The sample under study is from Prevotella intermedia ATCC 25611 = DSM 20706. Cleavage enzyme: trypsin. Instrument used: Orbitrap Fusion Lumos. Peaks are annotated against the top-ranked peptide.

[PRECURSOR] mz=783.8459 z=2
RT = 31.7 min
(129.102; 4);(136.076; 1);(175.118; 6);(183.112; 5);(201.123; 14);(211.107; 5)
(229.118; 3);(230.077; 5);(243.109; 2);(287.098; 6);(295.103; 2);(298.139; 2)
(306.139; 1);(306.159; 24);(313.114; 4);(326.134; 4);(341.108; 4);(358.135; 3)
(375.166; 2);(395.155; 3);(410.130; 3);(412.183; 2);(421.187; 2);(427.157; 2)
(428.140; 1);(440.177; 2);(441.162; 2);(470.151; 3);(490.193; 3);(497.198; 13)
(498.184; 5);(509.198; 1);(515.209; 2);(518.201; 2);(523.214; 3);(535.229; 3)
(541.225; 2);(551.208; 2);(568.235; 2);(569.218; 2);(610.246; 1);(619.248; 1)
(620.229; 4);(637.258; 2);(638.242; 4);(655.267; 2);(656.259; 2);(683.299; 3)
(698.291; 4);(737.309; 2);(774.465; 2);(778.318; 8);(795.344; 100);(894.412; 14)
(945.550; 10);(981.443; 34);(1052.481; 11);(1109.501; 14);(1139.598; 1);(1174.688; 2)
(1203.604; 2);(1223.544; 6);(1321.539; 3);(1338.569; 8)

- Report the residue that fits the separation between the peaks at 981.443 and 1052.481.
  Spacing 71.038 -> alanine (A), residue mass 71.037.

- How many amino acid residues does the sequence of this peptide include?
  14 residues long.

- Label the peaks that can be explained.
  * 175.118 = y1 +R
* 306.159 = y2 +M
* 421.187 = y3 +D
* 535.229 = y4 +N
* 698.291 = y5 +Y
* 795.344 = y6 +P
* 894.412 = y7 +V
* 981.443 = y8 +S
* 1052.481 = y9 +A
* 1109.501 = y10 +G
* 1223.544 = y11 +N
* 1338.569 = y12 +D
* 229.118 = b2 +EV
* 515.209 = b5 +DNG
* 518.201 = y4-NH3
* 778.318 = y6-NH3
* 1321.539 = y12-NH3
* 211.107 = b2-H2O
* 326.134 = b3-H2O
* 440.177 = b4-H2O
* 441.162 = b4-NH3
* 497.198 = b5-H2O
* 498.184 = b5-NH3
* 568.235 = b6-H2O
* 569.218 = b6-NH3
* 655.267 = b7-H2O
* 201.123 = a2
* 230.077 = int(DN)
* 243.109 = int(NGA)
* 287.098 = int(DNG)
* 358.135 = int(DNGA)
* 375.166 = int(PYN)
* 490.193 = int(PYND)
* 136.076 = immonium Y

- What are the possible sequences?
  EVDNGASVPYNDMR, probability 99%